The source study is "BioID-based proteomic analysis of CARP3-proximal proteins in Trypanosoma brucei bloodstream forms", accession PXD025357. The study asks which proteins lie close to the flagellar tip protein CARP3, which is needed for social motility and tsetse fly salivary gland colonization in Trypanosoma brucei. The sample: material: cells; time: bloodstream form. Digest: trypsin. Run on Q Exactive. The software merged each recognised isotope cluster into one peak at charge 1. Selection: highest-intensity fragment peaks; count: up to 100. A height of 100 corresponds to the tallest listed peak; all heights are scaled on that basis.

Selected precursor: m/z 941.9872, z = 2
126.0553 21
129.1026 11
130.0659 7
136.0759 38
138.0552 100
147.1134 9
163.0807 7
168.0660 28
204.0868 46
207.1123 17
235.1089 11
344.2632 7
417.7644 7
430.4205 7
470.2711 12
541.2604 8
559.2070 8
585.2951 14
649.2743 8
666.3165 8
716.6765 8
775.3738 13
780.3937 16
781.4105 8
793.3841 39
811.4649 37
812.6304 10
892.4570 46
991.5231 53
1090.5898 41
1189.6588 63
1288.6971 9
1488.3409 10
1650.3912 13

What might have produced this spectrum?
YASTGDVVVVVHADHSVK, probability 0.99

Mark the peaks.
129.10,y1-H2O
136.08,imm(Y)
147.11,y1
207.11,a2
235.11,b2
470.27,y4
585.30,y5
775.37,b8-H2O
781.41,y15++
793.38,b8
892.46,b9
991.52,b10
1090.59,b11
1189.66,y11

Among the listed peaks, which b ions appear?
b2, b8, b9, b10 and b11.

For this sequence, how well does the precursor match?
The calculated value is m/z 941.9865, and the resulting error is +0.7 ppm.